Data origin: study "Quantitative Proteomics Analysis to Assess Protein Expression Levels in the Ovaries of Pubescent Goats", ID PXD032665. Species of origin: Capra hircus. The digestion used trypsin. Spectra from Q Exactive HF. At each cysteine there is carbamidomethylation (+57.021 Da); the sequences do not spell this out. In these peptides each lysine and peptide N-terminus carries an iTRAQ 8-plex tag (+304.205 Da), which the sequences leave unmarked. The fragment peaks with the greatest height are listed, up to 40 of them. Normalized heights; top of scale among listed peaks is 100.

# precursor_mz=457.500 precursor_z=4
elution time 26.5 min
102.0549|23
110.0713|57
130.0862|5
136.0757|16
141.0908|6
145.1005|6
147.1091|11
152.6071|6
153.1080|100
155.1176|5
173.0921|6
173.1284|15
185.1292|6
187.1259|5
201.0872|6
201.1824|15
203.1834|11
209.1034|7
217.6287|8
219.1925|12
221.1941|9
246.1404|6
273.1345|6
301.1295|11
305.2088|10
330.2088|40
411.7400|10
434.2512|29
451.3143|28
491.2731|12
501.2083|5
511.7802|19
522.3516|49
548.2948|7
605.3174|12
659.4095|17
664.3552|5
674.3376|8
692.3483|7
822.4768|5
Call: EGGGSLAEYHAK
Estimated confidence: 99%
PTMs: only the fixed ones | Calculated monoisotopic mass: 1825.9784 Da | Explained intensity: 64% | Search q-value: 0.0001 | Measured neutral mass: 1825.971 Da | Residues whose order the peaks leave open: A7-E8
Marked peaks:
  110.0713 imm(H)
  522.3516 y2
  330.2088 y3^2+
  434.2512 b1
  451.3143 y1
  102.0549 imm(E)
  511.7802 y6^2+
  659.4095 y3
  136.0757 imm(Y)
  605.3174 b4
  491.2731 b2
  301.1295 int YH
  305.2088 cleaved tag
  411.7400 y4^2+
  674.3376 b5-18
  548.2948 b3
  692.3483 b5
  209.1034 int HA
  201.0872 int AE
  273.1345 int YH-28
  185.1292 int LA
  173.0921 int AE-28
  664.3552 a5
  822.4768 y4
  501.2083 int AEYH